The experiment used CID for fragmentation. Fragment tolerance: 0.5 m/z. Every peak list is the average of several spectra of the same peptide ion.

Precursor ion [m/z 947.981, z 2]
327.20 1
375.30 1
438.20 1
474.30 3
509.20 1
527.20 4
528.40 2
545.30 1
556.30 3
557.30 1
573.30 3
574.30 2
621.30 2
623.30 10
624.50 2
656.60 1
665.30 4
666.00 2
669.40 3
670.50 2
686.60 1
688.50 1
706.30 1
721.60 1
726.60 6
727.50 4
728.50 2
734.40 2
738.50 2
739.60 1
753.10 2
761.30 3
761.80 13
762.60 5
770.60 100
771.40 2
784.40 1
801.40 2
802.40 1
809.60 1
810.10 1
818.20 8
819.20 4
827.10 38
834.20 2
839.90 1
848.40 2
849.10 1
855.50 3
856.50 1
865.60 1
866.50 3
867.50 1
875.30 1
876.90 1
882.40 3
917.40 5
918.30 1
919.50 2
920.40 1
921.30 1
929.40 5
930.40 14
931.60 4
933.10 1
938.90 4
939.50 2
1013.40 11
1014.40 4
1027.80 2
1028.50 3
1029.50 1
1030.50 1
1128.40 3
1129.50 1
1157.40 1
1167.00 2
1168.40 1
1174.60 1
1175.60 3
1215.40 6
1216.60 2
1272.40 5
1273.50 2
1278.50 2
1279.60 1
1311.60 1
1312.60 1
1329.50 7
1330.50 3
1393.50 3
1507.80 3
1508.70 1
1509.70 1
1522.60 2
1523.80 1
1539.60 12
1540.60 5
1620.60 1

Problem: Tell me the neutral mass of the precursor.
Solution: 1893.947 Da, obtained as 2 × (m/z − 1.00728).

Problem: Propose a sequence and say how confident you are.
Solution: {"LEIPINSDFQDNAYKK": 0.99}

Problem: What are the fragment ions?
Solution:
623.30 → y5
1013.40 → y8
1128.40 → y9
1215.40 → y10
1329.50 → y11
665.30 → y11²⁺
1539.60 → y13
770.60 → y13²⁺
827.10 → y14²⁺
882.40 → b8
1272.40 → b11
1522.60 → y13-NH3
761.30 → y13-H2O²⁺
938.90 → prec-H2O²⁺
1014.40 → y8+i
1129.50 → y9+i
1216.60 → y10+i
1273.50 → b11+i
1330.50 → y11+i
1540.60 → y13+i

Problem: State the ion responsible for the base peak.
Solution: Ion y13²⁺ is the peak at m/z 770.60: the last 13 residues (PINSDFQDNAYKK), charge 2+.

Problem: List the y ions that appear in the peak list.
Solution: y5, y8, y9, y10, y11, y13 and y14.

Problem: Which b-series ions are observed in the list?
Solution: b8 and b11.

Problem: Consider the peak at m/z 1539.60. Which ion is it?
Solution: Ion: y13. m/z: 1539.60. Corresponds to the last 13 residues (PINSDFQDNAYKK), charge 1+.